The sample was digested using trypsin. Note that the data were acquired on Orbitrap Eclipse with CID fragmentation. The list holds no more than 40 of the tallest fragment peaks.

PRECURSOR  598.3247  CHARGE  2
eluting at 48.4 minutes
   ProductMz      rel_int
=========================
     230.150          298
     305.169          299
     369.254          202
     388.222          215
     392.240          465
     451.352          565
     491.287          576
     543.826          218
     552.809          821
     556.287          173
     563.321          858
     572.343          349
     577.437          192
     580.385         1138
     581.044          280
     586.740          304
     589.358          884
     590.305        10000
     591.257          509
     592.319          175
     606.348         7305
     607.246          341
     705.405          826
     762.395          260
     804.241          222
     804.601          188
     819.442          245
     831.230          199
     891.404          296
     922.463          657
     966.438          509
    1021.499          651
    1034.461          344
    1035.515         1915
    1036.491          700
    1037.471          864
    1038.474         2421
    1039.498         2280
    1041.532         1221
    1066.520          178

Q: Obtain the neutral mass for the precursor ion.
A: 1194.635 Da, where the mass equals 2 times (m/z − 1.00728).

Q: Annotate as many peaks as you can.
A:
ion	m/z
y5	590.305
b1	392.240
b3	606.348
b4	705.405
b6	922.463
b7	1021.499

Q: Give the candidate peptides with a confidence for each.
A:
#1 (+304.21)-SVDVGC(+57.02)VR - confident

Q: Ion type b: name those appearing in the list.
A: b1, b3, b4, b6 and b7.

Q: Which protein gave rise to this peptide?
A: Exopolyphosphatase (KY5_3290c, A0A291Q9R7), residues 160 to 167.